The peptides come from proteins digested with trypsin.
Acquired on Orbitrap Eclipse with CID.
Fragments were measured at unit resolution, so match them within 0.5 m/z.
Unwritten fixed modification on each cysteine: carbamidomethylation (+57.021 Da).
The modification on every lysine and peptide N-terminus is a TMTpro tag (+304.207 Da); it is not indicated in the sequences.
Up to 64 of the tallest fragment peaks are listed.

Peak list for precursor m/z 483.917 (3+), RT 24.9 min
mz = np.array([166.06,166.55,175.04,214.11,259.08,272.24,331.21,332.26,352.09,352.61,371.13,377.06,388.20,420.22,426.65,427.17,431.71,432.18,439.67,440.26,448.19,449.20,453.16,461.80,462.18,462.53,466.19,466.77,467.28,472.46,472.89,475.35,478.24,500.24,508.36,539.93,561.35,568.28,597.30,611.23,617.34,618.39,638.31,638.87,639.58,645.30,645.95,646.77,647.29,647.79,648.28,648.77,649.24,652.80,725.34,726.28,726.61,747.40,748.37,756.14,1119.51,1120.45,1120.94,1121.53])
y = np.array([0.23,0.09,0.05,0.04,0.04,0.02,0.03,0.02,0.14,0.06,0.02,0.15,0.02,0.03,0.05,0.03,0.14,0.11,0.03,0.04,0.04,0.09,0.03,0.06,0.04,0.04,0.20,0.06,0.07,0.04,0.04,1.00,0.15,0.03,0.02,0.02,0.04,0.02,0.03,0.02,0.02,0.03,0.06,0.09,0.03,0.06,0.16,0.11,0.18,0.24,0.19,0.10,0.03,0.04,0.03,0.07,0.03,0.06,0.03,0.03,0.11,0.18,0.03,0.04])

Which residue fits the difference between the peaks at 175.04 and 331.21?
The residue mass of arginine (R) is 156.10, which matches the gap of 156.17.

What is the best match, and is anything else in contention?
GAGAGEGEADRR, probability 99%

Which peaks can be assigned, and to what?
y2++ 166.06; parent-H2O+++ 478.24; y6++ 352.09; b10 1119.51; b6 747.40; b11++ 638.31; y1 175.04; b4 561.35; b5 618.39; y2 331.21; b6 13C 748.37